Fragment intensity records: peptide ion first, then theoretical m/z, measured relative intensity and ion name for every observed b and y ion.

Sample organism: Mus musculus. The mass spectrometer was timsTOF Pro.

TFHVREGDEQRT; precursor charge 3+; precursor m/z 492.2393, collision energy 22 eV
386.1823 -- 22 <b3>
404.2252 -- 13 <y3>
414.2116 -- 39 <b7²⁺>
471.7250 -- 48 <b8²⁺>
495.7336 -- 18 <y8²⁺>
533.2678 -- 7 <y4>
545.2678 -- 45 <y9²⁺>
613.7972 -- 100 <y10²⁺>
648.2947 -- 12 <y5>
687.3315 -- 44 <y11²⁺>
705.3162 -- 13 <y6>
990.4599 -- 20 <y8>

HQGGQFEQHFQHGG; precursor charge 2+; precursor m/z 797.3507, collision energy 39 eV
380.1677 -- 26 <b4>
398.1783 -- 62 <y4>
508.2263 -- 59 <b5>
545.2466 -- 71 <y5>
655.2947 -- 51 <b6>
682.3056 -- 96 <y6>
784.3373 -- 100 <b7>
810.3641 -- 52 <y7>
912.3959 -- 10 <b8>
939.4067 -- 14 <y8>
1049.4547 -- 46 <b9>
1086.4752 -- 21 <y9>

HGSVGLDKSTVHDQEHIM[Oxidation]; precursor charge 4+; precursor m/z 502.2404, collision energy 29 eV
381.1881 -- 76 <b4>
416.1962 -- 58 <y3>
438.2096 -- 83 <b5>
441.2274 -- 52 <b9²⁺>
463.1953 -- 72 <y7²⁺>
491.7513 -- 84 <b10²⁺>
545.2388 -- 45 <y4>
551.2936 -- 43 <b6>
606.7693 -- 38 <y10²⁺>
666.3206 -- 63 <b7>
673.2974 -- 100 <y5>
728.3303 -- 52 <y12²⁺>
788.3243 -- 74 <y6>
794.4155 -- 89 <b8>
795.8790 -- 77 <b15²⁺>
813.3831 -- 51 <y14²⁺>
881.4476 -- 52 <b9>
925.3832 -- 83 <y7>
982.4952 -- 39 <b10>

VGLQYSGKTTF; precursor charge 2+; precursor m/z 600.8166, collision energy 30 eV
368.1816 -- 28 <y3>
398.2398 -- 68 <b4>
496.2766 -- 31 <y4>
553.2980 -- 53 <y5>
561.3031 -- 42 <b5>
640.3301 -- 71 <y6>
648.3351 -- 19 <b6>
803.3934 -- 100 <y7>
833.4516 -- 35 <b8>
931.4520 -- 70 <y8>
934.4993 -- 26 <b9>
1035.5470 -- 43 <b10>
1044.5360 -- 29 <y9>
1101.5575 -- 15 <y10>

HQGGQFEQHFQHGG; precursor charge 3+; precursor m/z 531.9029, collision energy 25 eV
380.1677 -- 58 <b4>
392.6723 -- 64 <b7²⁺>
398.1783 -- 45 <y4>
470.2070 -- 65 <y8²⁺>
508.2263 -- 48 <b5>
525.2310 -- 68 <b9²⁺>
543.7412 -- 62 <y9²⁺>
545.2466 -- 39 <y5>
598.7653 -- 66 <b10²⁺>
607.7705 -- 50 <y10²⁺>
636.2812 -- 46 <y11²⁺>
655.2947 -- 47 <b6>
662.7945 -- 38 <b11²⁺>
664.7920 -- 100 <y12²⁺>
682.3056 -- 65 <y6>
728.8213 -- 78 <y13²⁺>
731.3240 -- 33 <b12²⁺>
784.3373 -- 49 <b7>
810.3641 -- 35 <y7>
912.3959 -- 25 <b8>
939.4067 -- 42 <y8>
1086.4752 -- 32 <y9>